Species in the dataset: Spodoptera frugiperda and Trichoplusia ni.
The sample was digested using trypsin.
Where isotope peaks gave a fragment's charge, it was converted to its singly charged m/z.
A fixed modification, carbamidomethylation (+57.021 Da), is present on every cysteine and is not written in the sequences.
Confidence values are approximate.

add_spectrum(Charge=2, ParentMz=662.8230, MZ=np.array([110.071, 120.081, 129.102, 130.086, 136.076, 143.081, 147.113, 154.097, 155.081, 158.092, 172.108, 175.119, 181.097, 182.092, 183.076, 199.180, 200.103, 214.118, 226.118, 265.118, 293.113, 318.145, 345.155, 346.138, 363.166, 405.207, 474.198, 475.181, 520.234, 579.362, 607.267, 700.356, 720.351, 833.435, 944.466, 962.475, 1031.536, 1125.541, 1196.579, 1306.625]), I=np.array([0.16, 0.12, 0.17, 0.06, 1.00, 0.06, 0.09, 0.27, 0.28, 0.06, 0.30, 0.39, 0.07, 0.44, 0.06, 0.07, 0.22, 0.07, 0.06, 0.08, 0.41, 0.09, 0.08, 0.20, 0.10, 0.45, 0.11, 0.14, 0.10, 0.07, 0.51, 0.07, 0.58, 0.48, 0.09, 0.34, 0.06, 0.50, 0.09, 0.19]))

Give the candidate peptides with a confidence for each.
{"QAYELLSDTER": 0.99}

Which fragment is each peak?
{"136.076": "Y immonium", "158.092": "y1-NH3+", "172.108": "a2+", "175.119": "y1+", "182.092": "b2-H2O+", "183.076": "b2-NH3+", "200.103": "b2+", "265.118": "internal YE-CO", "293.113": "internal YE", "345.155": "b3-H2O+", "346.138": "b3-NH3+", "363.166": "b3+", "405.207": "y3+", "474.198": "b4-H2O+", "475.181": "b4-NH3+", "520.234": "y4+", "607.267": "y5+", "720.351": "y6+", "833.435": "y7+", "944.466": "y8-H2O+", "962.475": "y8+", "1125.541": "y9+", "1196.579": "y10+"}

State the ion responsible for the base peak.
The peak at m/z 136.076 comes from Y immonium, that is, the immonium ion of tyrosine.

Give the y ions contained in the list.
y1, y3, y4, y5, y6, y7, y8, y9 and y10.

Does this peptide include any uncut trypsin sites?
Missed sites: 0.